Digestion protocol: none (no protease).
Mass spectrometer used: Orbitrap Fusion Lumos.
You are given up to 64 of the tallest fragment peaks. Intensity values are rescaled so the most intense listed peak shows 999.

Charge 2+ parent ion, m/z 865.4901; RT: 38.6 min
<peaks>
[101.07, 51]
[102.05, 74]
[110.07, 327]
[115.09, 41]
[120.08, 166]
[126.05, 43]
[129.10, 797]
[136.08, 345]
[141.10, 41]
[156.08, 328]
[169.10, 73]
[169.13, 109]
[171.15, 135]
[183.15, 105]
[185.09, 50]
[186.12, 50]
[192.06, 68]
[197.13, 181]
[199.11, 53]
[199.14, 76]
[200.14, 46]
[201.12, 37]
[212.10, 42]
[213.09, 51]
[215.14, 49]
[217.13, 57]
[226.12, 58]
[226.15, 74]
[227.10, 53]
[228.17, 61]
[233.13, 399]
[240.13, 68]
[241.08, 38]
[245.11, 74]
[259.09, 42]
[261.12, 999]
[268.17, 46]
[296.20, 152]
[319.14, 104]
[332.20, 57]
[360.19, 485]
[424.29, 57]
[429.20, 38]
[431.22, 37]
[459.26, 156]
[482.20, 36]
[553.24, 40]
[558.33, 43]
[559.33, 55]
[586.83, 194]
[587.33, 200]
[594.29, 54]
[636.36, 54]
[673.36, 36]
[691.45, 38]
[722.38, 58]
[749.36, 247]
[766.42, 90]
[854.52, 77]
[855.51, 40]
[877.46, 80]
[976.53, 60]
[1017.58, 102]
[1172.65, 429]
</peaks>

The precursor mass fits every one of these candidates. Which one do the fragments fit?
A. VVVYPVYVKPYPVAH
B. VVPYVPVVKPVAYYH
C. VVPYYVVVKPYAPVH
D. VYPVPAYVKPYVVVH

Option B: VVPYVPVVKPVAYYH. In terms of matched b and y ions, the counts are 6 for A, 15 for B, 6 for C and 5 for D.

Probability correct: 0.99
Assigned peaks:
110.07,imm H
136.08,imm Y
156.08,y1
171.15,a2
199.14,b2
268.17,int(PVA)
296.20,b3
319.14,y2
360.19,int(VPY)
424.29,int(PVVK)
459.26,b4
482.20,y3
553.24,y4
558.33,b5
586.83,y10++
587.33,y10++ isotope
636.36,y11++
749.36,y6
766.42,y13++
877.46,y7
976.53,y8
1172.65,y10